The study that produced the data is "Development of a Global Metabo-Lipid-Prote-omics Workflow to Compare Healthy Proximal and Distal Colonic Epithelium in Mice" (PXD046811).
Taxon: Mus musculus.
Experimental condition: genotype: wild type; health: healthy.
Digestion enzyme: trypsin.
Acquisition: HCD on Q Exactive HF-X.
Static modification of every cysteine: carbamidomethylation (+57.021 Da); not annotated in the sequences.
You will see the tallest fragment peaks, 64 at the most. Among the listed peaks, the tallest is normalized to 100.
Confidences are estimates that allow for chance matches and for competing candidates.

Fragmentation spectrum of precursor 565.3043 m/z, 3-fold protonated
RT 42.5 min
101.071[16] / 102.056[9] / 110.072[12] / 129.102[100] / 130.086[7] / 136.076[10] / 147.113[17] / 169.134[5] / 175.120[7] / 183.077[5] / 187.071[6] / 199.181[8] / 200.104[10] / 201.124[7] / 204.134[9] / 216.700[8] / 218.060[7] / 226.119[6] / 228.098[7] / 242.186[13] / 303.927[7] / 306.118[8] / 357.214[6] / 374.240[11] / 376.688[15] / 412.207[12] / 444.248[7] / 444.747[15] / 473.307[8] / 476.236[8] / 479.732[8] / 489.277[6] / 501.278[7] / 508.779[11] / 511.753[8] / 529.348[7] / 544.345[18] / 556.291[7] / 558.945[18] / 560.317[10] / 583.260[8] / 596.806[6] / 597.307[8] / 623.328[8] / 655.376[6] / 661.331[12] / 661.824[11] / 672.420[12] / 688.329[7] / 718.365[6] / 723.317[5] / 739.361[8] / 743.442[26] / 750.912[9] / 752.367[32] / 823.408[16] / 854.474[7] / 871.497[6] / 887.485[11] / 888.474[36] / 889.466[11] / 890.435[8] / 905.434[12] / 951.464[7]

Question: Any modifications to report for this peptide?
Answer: No.

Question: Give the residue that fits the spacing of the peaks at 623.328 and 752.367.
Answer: The distance between the peaks is 129.039, which fits the residue mass of glutamate (E), 129.043.

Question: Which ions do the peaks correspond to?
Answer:
| m/z | ion |
|---|---|
| 147.113 | y1 +K |
| 374.240 | y3 +NI |
| 473.307 | y4 +V |
| 544.345 | y5 +A |
| 743.442 | y7 +AQ |
| 871.497 | y8 +Q |
| 623.328 | b7 |
| 752.367 | b8 +E |
| 376.688 | b8(2+) |
| 823.408 | b9 +A |
| 412.207 | b9(2+) |
| 951.464 | b10 +Q |
| 476.236 | b10(2+) |
| 511.753 | b11(2+) +A |
| 129.102 | y1-H2O |
| 130.086 | y1-NH3 |
| 242.186 | y2-H2O |
| 357.214 | y3-NH3 |
| 655.376 | y6-NH3 |
| 854.474 | y8-NH3 |
| 556.291 | y11-NH3(2+) |
| 101.071 | imm(Q) |
| 102.056 | imm(E) |

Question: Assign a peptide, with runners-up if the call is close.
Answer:
1) RPGGPTGEAQAQAVNIK [very strong]

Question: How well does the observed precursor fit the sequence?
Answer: The calculated m/z is 565.3042, so the error is +0.2 ppm.